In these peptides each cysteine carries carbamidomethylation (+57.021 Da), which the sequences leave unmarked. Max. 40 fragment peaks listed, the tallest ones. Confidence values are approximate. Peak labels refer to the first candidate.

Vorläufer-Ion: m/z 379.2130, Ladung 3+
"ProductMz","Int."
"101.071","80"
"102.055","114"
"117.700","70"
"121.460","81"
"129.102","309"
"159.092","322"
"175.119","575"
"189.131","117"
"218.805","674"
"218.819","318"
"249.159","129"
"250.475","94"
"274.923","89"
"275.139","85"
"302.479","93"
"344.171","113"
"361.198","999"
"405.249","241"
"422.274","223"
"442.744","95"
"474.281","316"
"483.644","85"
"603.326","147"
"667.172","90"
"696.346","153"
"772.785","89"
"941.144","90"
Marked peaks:
y1+ +R	175.119
y2+ +W	361.198
y3+ +L	474.281
y4+ +E	603.326
b3+ +KYI	405.249
y2-NH3+	344.171
b2-NH3+	275.139
Imm-Q	101.071
Imm-E	102.055
Imm-W	159.092
Proposed peptide: KYIQELWR
Probability correct: 99%
Mods: none
Chemical formula: C54H82N14O13
Calculated mass: 1134.6186 Da
Backbone bonds with an ion: 5 of 7
From protein: Large ribosomal subunit protein eL15 (Rpl15, Q9CZM2)
Residues: 5-12
Neutral mass: 1134.617 Da
Specificity: one end was not made by the enzyme

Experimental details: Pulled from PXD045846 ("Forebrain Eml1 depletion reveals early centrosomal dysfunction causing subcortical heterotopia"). Organism(s): Mus musculus. Experimental condition: strain: Neuro2A; material: cells; genotype: BioID-EML1 T243A mutant; treatment: biotin; dose: 0.05 mM; extract: streptavidin pull-down of biotinylated proteins. Protease used: trypsin. Instrument and fragmentation method: Q Exactive, HCD.